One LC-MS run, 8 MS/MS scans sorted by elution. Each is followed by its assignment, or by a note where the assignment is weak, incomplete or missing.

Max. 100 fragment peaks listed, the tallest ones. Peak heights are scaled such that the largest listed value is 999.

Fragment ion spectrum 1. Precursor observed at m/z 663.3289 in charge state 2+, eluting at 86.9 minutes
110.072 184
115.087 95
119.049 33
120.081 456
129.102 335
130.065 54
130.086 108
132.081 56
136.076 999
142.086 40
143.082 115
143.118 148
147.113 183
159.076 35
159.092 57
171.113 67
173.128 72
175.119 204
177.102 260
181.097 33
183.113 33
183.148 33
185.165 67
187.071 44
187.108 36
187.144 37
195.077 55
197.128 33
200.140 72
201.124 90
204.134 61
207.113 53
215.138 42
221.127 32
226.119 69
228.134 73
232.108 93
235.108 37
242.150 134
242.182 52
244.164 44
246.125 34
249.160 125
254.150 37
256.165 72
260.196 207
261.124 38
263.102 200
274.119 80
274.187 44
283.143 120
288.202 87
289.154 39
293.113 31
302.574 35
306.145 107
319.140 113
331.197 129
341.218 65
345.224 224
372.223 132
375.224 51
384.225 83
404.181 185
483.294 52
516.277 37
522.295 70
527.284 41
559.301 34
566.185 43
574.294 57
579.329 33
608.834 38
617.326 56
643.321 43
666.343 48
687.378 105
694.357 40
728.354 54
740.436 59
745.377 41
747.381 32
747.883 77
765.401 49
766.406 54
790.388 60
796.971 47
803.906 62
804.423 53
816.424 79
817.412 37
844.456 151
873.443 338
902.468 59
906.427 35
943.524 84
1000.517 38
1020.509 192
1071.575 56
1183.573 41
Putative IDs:
* AAYFGELND(cam)LR (0.70)
Fragment annotation:
115.087	a2
120.081	imm F
136.076	imm Y
143.082	b2
175.119	y1
288.202	y2
306.145	b3
574.294	y4
687.378	y5
816.424	y6
873.443	y7
1020.509	y8
1183.573	y9

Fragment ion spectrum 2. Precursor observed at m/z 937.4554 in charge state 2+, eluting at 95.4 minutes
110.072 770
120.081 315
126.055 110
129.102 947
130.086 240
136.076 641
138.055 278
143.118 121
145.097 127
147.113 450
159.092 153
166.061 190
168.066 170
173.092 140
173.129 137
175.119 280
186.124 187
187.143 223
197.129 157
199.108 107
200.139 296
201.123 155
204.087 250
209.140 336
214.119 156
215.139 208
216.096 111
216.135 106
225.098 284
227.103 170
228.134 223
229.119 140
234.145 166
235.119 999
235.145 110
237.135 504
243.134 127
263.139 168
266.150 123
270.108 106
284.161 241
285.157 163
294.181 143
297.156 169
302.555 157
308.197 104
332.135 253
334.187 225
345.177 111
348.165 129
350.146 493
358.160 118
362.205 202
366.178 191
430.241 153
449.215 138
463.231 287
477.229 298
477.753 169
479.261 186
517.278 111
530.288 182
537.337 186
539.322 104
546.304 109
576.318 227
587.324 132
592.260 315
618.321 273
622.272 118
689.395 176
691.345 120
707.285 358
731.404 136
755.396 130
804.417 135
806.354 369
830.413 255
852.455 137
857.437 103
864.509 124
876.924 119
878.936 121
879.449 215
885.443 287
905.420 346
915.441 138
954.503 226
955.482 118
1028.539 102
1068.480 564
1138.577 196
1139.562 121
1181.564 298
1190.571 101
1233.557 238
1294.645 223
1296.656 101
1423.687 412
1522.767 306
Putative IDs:
* DPHVELLYVVDDDQSK picked at isotope +2 (0.99)
Calculated mass: 1870.8949 Da
Bond coverage: 15 of 15
Fragment annotation:
110.072	imm H
129.102	y1-H2O
130.086	y1-NH3
136.076	imm Y
147.113	y1
216.135	y2-H2O
234.145	y2
332.135	b3-H2O
334.187	PHV internal
345.177	y3-NH3
348.165	HVE-H2O internal
350.146	b3
362.205	y3
366.178	HVE internal
449.215	b4
463.231	PHVE internal
477.229	y4
479.261	HVEL internal
576.318	PHVEL internal
592.260	y5
689.395	PHVELL internal
691.345	b6
707.285	y6
804.417	b7
806.354	y7
830.413	y14++
878.936	y15++
905.420	y8
1068.480	y9
1181.564	y10
1294.645	y11
1423.687	y12
1522.767	y13

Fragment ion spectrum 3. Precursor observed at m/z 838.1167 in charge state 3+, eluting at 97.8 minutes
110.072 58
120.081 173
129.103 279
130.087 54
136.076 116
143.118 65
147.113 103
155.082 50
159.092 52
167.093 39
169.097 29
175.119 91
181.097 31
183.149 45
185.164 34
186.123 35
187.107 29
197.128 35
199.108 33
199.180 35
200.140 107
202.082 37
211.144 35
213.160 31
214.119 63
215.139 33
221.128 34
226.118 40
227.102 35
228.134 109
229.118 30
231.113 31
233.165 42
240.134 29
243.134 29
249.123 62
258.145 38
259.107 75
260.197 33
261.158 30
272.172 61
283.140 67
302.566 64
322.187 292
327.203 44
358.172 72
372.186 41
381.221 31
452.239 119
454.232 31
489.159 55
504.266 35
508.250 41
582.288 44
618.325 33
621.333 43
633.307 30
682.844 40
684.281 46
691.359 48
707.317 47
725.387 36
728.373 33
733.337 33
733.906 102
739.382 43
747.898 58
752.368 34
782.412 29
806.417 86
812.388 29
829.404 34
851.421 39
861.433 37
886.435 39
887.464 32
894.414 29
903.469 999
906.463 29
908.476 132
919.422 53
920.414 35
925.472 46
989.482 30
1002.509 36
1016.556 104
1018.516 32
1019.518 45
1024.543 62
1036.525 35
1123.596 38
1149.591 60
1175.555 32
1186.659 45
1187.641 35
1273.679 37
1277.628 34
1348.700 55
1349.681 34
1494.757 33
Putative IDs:
* KDNPNDKLVVNSGLIPGQIADFR picked at isotope +2 (0.99)
Calculated mass: 2509.3289 Da
Bond coverage: 14 of 22
Fragment annotation:
120.081	imm F
155.082	PG internal
175.119	y1
183.149	IP-CO internal
185.164	LV-CO internal
186.123	VN-CO internal
202.082	NS internal
211.144	IP internal
213.160	LV internal
214.119	VN internal
226.118	b2-H2O
227.102	b2-NH3
240.134	SGL-H2O internal
258.145	SGL internal
283.140	PGQ internal
322.187	y2
358.172	b3
372.186	NSGL internal
452.239	y8++
454.232	b8-H2O++
504.266	b9-NH3++
508.250	y4
582.288	PGQIAD internal
621.333	y5
682.844	b13-NH3++
691.359	b13++
739.382	b14-NH3++
747.898	b14++
806.417	y7
812.388	b7
886.435	y8-NH3
903.469	y8
925.472	b8
1016.556	y9
1024.543	b9
1186.659	y11
1273.679	y12

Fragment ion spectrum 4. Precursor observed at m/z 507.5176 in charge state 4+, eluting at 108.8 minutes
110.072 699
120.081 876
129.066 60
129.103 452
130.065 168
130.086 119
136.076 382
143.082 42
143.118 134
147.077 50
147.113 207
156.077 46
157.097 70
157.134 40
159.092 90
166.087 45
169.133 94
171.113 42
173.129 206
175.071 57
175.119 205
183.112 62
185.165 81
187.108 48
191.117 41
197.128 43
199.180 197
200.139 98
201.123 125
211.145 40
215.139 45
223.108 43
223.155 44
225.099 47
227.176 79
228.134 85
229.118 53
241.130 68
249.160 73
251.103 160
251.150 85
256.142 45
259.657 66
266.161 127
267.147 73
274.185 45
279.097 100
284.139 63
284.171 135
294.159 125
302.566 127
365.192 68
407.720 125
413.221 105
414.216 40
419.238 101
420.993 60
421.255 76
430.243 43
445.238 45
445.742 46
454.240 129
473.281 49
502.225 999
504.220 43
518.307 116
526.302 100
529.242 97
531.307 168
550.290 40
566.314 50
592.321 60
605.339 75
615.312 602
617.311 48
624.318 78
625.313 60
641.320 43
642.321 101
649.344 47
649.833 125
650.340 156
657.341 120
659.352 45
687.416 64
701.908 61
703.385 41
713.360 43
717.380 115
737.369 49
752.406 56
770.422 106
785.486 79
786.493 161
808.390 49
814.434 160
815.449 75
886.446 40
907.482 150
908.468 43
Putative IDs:
* TREDIIDYLHLMLEHK picked at isotope +1 (0.99)
Calculated mass: 2025.0353 Da
Bond coverage: 11 of 15
Fragment annotation:
110.072	imm H
129.103	y1-H2O
130.086	y1-NH3
136.076	imm Y
147.113	y1
241.130	b2-NH3
266.161	y2-H2O
267.147	y2-NH3
284.171	y2
413.221	y3
414.216	YLH internal
445.238	y7-H2O++
445.742	y7-H2O++ 13C
454.240	y7++
502.225	b4
526.302	y4
529.242	DYLH internal
592.321	y9++
615.312	b5
641.320	y10-NH3++
649.833	y10++
650.340	y10++ 13C
657.341	y5
752.406	y6-H2O
770.422	y6
907.482	y7

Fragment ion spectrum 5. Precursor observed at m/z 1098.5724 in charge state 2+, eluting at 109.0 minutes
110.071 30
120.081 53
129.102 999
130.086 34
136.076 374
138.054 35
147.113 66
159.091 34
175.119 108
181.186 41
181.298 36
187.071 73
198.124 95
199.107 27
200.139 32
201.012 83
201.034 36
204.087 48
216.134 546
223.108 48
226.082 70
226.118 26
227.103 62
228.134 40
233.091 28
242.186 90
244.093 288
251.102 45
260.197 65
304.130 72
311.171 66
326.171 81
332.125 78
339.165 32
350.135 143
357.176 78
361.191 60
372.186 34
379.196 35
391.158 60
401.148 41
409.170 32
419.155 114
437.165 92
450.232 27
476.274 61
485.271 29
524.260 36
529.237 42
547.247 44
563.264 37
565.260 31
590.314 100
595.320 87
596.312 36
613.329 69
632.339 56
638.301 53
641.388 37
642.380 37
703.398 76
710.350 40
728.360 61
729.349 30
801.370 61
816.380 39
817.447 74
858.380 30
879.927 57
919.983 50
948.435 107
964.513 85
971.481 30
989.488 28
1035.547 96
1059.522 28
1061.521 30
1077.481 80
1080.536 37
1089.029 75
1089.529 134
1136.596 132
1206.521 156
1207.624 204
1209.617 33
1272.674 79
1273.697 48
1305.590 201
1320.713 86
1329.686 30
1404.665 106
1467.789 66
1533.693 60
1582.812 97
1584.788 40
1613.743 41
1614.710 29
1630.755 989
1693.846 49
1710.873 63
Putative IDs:
* ENIKQDFLATAFNLNSEIK picked at isotope +1 (0.99)
Calculated mass: 2194.1270 Da
Bond coverage: 16 of 18
Fragment annotation:
120.081	imm F
129.102	y1-H2O
130.086	y1-NH3
147.113	y1
226.082	b2-H2O
242.186	y2-H2O
244.093	b2
260.197	y2
339.165	b3-H2O
357.176	b3
372.186	KQD internal
391.158	QDF internal
476.274	y4
485.271	b4
590.314	y5
595.320	b5-H2O
596.312	b5-NH3
613.329	b5
703.398	y6
710.350	b6-H2O
728.360	b6
817.447	y7
919.983	y16++
964.513	y8
971.481	b8-NH3
1035.547	y9
1136.596	y10
1207.624	y11
1320.713	y12
1467.789	y13
1582.812	y14
1693.846	y15-NH3
1710.873	y15

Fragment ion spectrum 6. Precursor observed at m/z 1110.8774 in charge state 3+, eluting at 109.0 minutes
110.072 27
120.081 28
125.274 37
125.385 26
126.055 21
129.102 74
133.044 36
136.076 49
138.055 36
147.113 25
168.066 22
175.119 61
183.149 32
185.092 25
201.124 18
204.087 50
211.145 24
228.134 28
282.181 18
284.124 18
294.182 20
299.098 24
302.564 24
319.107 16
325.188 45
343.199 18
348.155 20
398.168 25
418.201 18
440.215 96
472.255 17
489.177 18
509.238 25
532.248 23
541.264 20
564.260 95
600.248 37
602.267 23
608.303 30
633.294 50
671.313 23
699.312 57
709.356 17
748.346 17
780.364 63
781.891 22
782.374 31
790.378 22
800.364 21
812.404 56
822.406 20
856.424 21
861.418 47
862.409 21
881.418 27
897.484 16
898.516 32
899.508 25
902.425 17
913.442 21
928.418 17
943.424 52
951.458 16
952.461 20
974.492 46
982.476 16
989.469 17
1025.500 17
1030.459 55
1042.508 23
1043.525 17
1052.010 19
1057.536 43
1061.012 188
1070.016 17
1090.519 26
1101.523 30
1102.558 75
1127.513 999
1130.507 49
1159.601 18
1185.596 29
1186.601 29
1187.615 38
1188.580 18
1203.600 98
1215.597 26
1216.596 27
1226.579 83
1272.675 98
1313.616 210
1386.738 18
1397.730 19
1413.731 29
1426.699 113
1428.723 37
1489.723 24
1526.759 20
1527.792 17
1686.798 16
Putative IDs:
* RLSDTPANQMTPLHFAQETVNELC(cam)PC(cam)GIK picked at isotope +3 (0.25)
Fragment annotation:
110.072	imm H
120.081	imm F
129.102	y1-H2O
133.044	imm C(cam)
147.113	y1
472.255	b4
608.303	b11++
781.891	b14++
943.424	y16-NH3++
1061.012	b19-H2O++
1070.016	b19++
1090.519	y9
1215.597	b11
1216.596	b11 13C

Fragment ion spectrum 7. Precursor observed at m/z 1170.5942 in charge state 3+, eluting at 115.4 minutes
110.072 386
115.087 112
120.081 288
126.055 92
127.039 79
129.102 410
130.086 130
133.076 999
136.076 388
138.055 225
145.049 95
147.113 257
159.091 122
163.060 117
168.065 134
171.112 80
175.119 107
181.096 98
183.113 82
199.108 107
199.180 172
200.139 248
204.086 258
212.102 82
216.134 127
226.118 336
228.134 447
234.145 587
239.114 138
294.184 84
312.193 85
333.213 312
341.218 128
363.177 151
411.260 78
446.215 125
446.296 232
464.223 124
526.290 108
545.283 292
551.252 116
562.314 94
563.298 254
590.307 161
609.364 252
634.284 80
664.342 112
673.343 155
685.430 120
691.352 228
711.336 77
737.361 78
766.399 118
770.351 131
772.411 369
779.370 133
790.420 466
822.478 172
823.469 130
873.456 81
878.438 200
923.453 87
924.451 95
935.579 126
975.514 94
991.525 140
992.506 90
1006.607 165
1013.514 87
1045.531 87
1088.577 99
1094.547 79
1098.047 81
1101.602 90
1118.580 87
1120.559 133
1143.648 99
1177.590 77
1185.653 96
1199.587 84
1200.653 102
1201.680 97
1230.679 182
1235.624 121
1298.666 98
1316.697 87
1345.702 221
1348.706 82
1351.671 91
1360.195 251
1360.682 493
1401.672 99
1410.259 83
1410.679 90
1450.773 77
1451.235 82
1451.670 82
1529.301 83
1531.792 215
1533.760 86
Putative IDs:
* LNPQHTVPTLVDEDGFTLWDSHAINVYLVSK picked at isotope +1 (0.99)
Calculated mass: 3507.7674 Da
Bond coverage: 19 of 30
Fragment annotation:
110.072	imm H
120.081	imm F
129.102	y1-H2O
130.086	y1-NH3
136.076	imm Y
147.113	y1
159.091	imm W
171.112	PT-CO internal
181.096	PT-H2O internal
199.108	PT internal
200.139	a2
212.102	NP internal
216.134	y2-H2O
226.118	PQ internal
228.134	b2
234.145	y2
239.114	HT internal
312.193	PTL internal
333.213	y3
363.177	PQH internal
411.260	VPTL internal
446.296	y4
464.223	PQHT internal
526.290	PTLVD internal
590.307	b5
609.364	y5
664.342	y12-H2O++
673.343	b6-H2O
691.352	b6
766.399	y13++
772.411	b7-H2O
790.420	b7
822.478	y7
873.456	y15++
924.451	b17-NH3++
975.514	y17++
1006.607	y9
1094.547	y29+++
1101.602	b10
1143.648	y10
1200.653	b11
1230.679	y11
1298.666	b12-NH3
1345.702	y12
1351.671	y24-NH3++
1360.195	y24++
1451.235	y26-H2O++
1531.792	y13

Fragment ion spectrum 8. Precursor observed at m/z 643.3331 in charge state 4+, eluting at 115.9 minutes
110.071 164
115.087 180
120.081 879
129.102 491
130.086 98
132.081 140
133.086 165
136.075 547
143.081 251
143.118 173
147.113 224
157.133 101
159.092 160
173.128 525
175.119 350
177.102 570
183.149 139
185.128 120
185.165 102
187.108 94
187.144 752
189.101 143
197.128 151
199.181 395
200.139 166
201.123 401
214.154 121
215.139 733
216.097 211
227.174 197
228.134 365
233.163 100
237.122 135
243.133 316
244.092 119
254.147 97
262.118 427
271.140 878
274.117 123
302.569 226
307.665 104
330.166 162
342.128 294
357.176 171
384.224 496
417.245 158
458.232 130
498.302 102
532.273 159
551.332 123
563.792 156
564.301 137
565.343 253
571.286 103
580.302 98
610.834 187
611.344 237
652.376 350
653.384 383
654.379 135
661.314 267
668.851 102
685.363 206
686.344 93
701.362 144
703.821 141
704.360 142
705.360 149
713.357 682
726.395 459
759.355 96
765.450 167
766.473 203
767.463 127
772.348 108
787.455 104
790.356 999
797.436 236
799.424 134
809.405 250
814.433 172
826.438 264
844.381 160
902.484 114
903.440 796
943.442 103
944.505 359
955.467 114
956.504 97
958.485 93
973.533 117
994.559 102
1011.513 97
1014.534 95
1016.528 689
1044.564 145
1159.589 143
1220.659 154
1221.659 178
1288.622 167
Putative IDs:
* ERDGIAALESQIENVFAPMHTLK picked at isotope +1 (0.45)
* ERDGLAALESQIENVFAPMHTLK picked at isotope +1 (0.45)
The sequence fits with Ile and with Leu.
Fragment annotation (best match):
110.071	imm H
120.081	imm F
129.102	y1-H2O
130.086	y1-NH3
147.113	y1
357.176	b7++
498.302	y4
571.286	b5
611.344	y5-H2O
685.363	a7
713.357	b7
726.395	y6
797.436	y7
809.405	b8-NH3
826.438	b8
944.505	y8
955.467	b9
1220.659	y22++

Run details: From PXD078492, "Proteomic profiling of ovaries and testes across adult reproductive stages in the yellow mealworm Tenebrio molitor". The specimen is from Tenebrio molitor. Sample details: material: ovary; time: 1 days post-eclosion. The digesting enzyme was trypsin. Fragment spectra were generated by HCD and measured on Q Exactive HF.